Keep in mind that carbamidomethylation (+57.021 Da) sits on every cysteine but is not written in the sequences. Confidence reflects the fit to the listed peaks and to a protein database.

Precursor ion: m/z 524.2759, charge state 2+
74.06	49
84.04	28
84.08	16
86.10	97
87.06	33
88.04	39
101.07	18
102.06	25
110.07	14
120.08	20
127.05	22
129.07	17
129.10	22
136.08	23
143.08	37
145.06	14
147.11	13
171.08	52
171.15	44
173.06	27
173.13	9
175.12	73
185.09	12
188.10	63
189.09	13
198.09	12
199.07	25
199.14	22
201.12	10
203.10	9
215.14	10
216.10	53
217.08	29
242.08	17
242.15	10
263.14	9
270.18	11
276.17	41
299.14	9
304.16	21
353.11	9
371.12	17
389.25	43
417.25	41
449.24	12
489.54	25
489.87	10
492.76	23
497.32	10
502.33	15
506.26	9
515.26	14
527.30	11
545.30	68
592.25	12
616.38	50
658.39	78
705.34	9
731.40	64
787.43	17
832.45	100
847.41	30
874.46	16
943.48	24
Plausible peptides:
1. NTTDNLLTR	almost certain, 99%
Modified residues: none
Elemental formula: C42H74N14O17
Calculated mass: 1046.5356 Da
Precursor error: +1.5 ppm
Share of listed intensity explained: 44%
Bonds covered: 7 of 8
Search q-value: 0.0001
Taxon: Giardia intestinalis
Observed mass: 1046.537 Da
Order taken from the database: N1-T2
Annotated peaks: T immonium at 74.06, L/I immonium at 86.10, a1 at 87.06, D immonium at 88.04, y1 at 175.12, a2 at 188.10, b2-H2O at 198.09, b2-NH3 at 199.07, b2 at 216.10, y2 at 276.17, b3-H2O at 299.14, y3 at 389.25, y4 at 502.33, parent-H2O^2 at 515.26, y5 at 616.38, y6 at 731.40, y7 at 832.45
Probable co-eluting peptide: GDSELQIER (2+, m/z 523.76): b2 at 173.06, y2 at 304.16, y3 at 417.25, y4 at 545.30, y5 at 658.39, y6 at 787.43, y7 at 874.46

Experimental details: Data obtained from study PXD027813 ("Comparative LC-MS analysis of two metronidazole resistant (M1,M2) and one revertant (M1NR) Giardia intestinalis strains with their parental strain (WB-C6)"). The sample was prepared from Giardia lamblia ATCC 50803. Sample conditions: material: trophozoite cells; medium: TYI-S-33; strain: WB-C6; genotype: parental, metronidazole sensitive. Cleaved with trypsin. Tandem mass spectra were obtained on Q Exactive Plus by means of HCD fragmentation.